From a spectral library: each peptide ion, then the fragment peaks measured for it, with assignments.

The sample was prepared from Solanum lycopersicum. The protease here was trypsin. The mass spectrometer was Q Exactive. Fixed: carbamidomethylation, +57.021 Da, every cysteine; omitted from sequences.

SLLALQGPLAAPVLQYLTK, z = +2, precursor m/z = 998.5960
120.081[8]
129.102[6] [y1-H2O]
136.076[7] [imm(Y)]
157.134[8] [internal-LA-CO]
173.128[18] [a2]
183.149[8] [internal-PL-CO]
185.129[22] [internal-LA]
201.123[45] [b2]
211.144[8] [internal-PL]
242.150[16] [internal-LQ]
248.161[12] [y2]
254.150[9]
268.166[6] [internal-GPL]
269.187[9]
272.160[10]
296.197[13] [b3-H2O]
298.212[11] [internal-LLA]
310.211[7] [internal-PVL]
313.187[10] [internal-ALQ]
314.208[83] [b3]
326.209[6]
334.154[7]
339.203[6] [internal-GPLA]
353.219[6] [internal-PLAA]
357.250[12] [a4]
361.245[10] [y3]
367.234[43] [b4-H2O]
379.197[7]
381.250[6] [internal-APVL]
385.245[85] [b4]
410.238[7]
438.272[16] [internal-PVLQ]
442.268[6]
450.231[15]
453.307[9]
470.333[13] [a5]
480.318[14] [b5-H2O]
498.328[25] [b5]
509.307[6]
513.303[6]
521.271[11]
524.308[18] [y4]
601.335[12] [internal-PVLQY]
652.368[19] [y5]
665.400[6] [b7-H2O]
672.374[6]
683.412[10] [b7]
714.421[12] [internal-PVLQYL]
740.935[6] [y14-H2O^2+]
743.399[6]
765.451[22] [y6]
847.506[8]
961.572[89] [y8]
1032.609[61] [y9]
1051.594[28]
1052.598[32]
1103.648[26] [y10]
1281.719[8]
1313.783[62] [y12]
1370.805[100] [y13]
1480.855[6] [y14-H2O]
1481.841[31] [y14-NH3]
1498.867[14] [y14]
1611.952[9] [y15]
Probability: 0.99

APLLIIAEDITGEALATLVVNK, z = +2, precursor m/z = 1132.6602
129.102[8] [y1-H2O]
141.102[8] [a2]
147.113[7] [y1]
155.070[29]
169.097[19] [b2]
183.149[13] [internal-PL-CO]
211.144[30] [internal-PL]
227.175[12] [internal-LL]
244.129[7] [y2-NH3]
261.155[26] [y2]
264.171[7] [b3-H2O]
282.181[63] [b3]
298.213[8] [internal-IIA]
324.228[55] [internal-PLL]
360.224[30] [y3]
367.271[38] [a4]
395.266[99] [b4]
409.317[9]
437.312[42] [internal-PLLI]
459.292[24] [y4]
463.328[10]
466.304[8]
480.355[40] [a5]
508.350[100] [b5]
543.279[8]
550.401[16]
572.380[16] [y5]
576.414[9]
579.387[18]
593.439[17] [a6]
621.434[39] [b6]
673.423[28] [y6]
692.471[11] [b7]
704.390[7]
716.314[4]
739.404[8]
744.464[22] [y7]
750.476[4]
757.406[6]
787.341[7]
821.510[11] [b8]
829.387[7]
838.475[7]
857.551[14] [y8]
865.509[6]
900.427[15]
928.591[17] [y9]
936.540[29] [b9]
971.473[8]
1013.508[4]
1049.619[7] [b10]
1057.623[6] [y10]
1084.568[9]
1114.650[33] [y11]
1167.589[12]
1215.692[41] [y12]
1328.768[13] [y13]
1336.732[7] [b13]
1443.814[26] [y14]
1572.860[28] [y15]
1609.920[14]
1643.886[57] [y16]
1756.962[49] [y17]
1870.073[20] [y18]
Probability: 0.99